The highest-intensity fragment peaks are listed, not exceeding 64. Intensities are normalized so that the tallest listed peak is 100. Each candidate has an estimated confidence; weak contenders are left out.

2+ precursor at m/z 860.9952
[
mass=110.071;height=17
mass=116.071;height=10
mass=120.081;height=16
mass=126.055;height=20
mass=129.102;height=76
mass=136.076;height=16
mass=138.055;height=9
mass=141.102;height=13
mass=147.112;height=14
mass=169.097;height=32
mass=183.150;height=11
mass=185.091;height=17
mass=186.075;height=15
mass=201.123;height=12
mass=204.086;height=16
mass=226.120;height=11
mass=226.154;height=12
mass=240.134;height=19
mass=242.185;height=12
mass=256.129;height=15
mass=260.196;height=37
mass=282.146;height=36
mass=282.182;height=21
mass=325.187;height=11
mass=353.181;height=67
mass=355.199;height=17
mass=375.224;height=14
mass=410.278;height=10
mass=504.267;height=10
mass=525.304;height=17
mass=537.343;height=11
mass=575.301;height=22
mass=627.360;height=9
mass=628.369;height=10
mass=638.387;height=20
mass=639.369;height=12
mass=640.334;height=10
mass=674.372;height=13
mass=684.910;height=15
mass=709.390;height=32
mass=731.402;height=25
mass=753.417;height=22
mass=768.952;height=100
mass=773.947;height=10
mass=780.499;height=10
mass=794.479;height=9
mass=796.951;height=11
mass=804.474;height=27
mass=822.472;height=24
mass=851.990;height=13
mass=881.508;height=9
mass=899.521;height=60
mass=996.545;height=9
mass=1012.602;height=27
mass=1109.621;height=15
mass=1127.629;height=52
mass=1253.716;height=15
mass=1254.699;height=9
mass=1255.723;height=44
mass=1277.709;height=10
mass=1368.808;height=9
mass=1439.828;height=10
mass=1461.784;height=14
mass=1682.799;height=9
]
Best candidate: [Acetyl]-AAPALKDLPKVAEDLK
Confidence: 99%
Modifications: acetylation on the N-terminus; Chemical formula: C78H133N19O24; Matched intensity: 74%; Bonds covered: 14 of 15; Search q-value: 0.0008; From protein: Thymosin beta-like (LOC103524327, A0A1S3DTB0); Taxon: Diaphorina citri; Residues whose order the peaks leave open: P9-K10
Fragment annotation:
y1	147.11
y2	260.20
y3	375.22
y4	504.27
y5	575.30
y6	674.37
y8	899.52
y9	1012.60
y10	1127.63
y11	1255.72
y11^2	628.37
y12	1368.81
y12^2	684.91
y13	1439.83
y14^2	768.95
y15^2	804.47
b2	185.09
b3	282.15
b4	353.18
b7	709.39
b8	822.47
b14	1461.78
b14^2	731.40
y1-H2O	129.10
y2-H2O	242.19
y8-H2O	881.51
y10-H2O	1109.62
a4	325.19
a8	794.48
prec-H2O^2	851.99
int. AP-CO	141.10
int. AP	169.10
int. PK	226.15
int. APA	240.13
int. PAL	282.18
int. PALK	410.28
int. PALKD	525.30
int. PALKDL	638.39

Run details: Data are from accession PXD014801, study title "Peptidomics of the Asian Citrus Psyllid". Sample organism: Diaphorina citri. Data were acquired on peptides that had not been treated with a protease. These spectra were measured on Orbitrap Fusion Lumos.